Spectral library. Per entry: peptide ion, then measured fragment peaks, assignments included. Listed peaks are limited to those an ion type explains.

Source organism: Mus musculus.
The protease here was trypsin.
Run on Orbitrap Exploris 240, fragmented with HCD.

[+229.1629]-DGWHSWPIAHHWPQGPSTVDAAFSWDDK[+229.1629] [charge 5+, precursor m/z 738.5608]
110.071 / 27 Imm-H,
120.080 / 100 Imm-F,
159.091 / 66 Imm-W,
230.169 / 23 intact tag,
363.181 / 11 b4++,
376.275 / 49 y1,
388.194 / 12 y4-NH3++,
397.692 / 13 b5-H2O++,
406.697 / 23 b5++,
490.732 / 11 b6-H2O++,
491.302 / 49 y2,
499.737 / 12 b6++,
606.328 / 87 y3,
674.661 / 14 b15+++,
674.995 / 19 b15+++ iso1,
708.852 / 15 b10++,
725.356 / 11 b4,
742.377 / 11 internal-PIAHHW,
777.381 / 24 b11++,
792.407 / 38 y4,
812.388 / 12 b5,
841.070 / 22 b20+++,
841.404 / 41 b20+++ iso1,
870.421 / 24 b12++,
870.923 / 30 b12++ iso1,
879.439 / 37 y5,
982.977 / 12 b14++,
983.478 / 16 b14++ iso1,
998.466 / 12 b6
Conf.: 99%

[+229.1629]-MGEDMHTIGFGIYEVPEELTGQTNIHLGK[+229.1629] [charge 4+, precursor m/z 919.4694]
110.071 / 100 Imm-H,
120.081 / 42 Imm-F,
136.075 / 41 Imm-Y,
199.107 / 18 internal-PE-CO,
227.102 / 33 internal-PE,
230.170 / 56 intact tag,
293.113 / 25 internal-YE,
356.144 / 56 internal-PEE,
376.275 / 47 y1,
433.296 / 97 y2,
465.704 / 65 b6++,
469.228 / 17 internal-PEEL,
507.222 / 66 b7-H2O++,
516.227 / 96 b7++,
546.380 / 69 y3,
563.763 / 28 b8-H2O++,
572.769 / 18 b8++,
601.280 / 59 b9++,
662.300 / 76 b4,
674.814 / 28 b10++,
683.439 / 91 y4,
703.324 / 99 b11++,
759.865 / 31 b12++,
793.340 / 82 b5,
796.524 / 22 y5,
874.976 / 19 y14-NH3++,
883.485 / 50 y14++,
905.921 / 33 b14++,
910.567 / 20 y6,
1011.613 / 30 y7,
1196.693 / 26 y9,
1297.740 / 27 y10,
1765.961 / 18 y14
Conf.: 99%

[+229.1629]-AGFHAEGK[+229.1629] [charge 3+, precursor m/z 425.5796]
110.071 / 100 Imm-H,
120.081 / 13 Imm-F,
230.169 / 30 intact tag,
301.206 / 4 b1,
321.682 / 4 b4++,
358.228 / 5 b2,
376.275 / 25 y1,
433.297 / 50 y2,
477.302 / 7 a3,
505.297 / 18 b3,
544.329 / 3 y3-H2O,
562.339 / 6 y3,
633.377 / 5 y4
Conf.: 99%

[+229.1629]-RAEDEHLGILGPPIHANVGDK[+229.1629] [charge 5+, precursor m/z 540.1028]
110.071 / 61 Imm-H,
230.170 / 30 intact tag,
351.192 / 22 b4++,
376.275 / 49 y1,
379.866 / 44 b8+++,
408.229 / 24 y6-NH3++,
415.712 / 36 b5++,
484.242 / 100 b6++,
485.269 / 16 y7++,
548.323 / 32 y3,
569.295 / 88 b8++,
590.336 / 11 y9++,
625.838 / 14 b9++,
638.863 / 29 y10++,
667.372 / 17 y11++,
723.915 / 10 y12++,
761.435 / 21 y5,
832.470 / 29 y6,
969.531 / 15 y7
Conf.: 99%

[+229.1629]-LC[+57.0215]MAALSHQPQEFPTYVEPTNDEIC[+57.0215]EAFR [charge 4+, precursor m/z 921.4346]
110.071 / 18 Imm-H,
120.081 / 31 Imm-F,
136.076 / 100 Imm-Y,
171.113 / 21 internal-PT-CO,
175.119 / 16 y1,
181.097 / 22 internal-PT-H2O,
199.107 / 19 internal-PT,
226.118 / 15 internal-QP,
230.170 / 10 intact tag,
355.161 / 23 internal-PQE,
393.224 / 13 y3,
428.177 / 10 internal-PTND,
502.229 / 26 internal-PQEF,
621.320 / 60 b9++,
676.300 / 16 y11++,
682.294 / 28 y5,
705.362 / 12 b4,
733.875 / 22 b11++,
776.399 / 25 b5,
795.381 / 22 y6,
798.396 / 73 b12++,
871.931 / 60 b13++,
889.481 / 28 b6,
924.423 / 28 y7,
961.976 / 37 b15-H2O++,
976.515 / 27 b7,
1039.450 / 18 y8,
1113.574 / 21 b8,
1153.493 / 26 y9,
1213.639 / 10 a9,
1241.633 / 58 b9,
1254.542 / 20 y10,
1334.577 / 11 y11-NH3,
1351.594 / 78 y11,
1480.638 / 12 y12
Conf.: 99%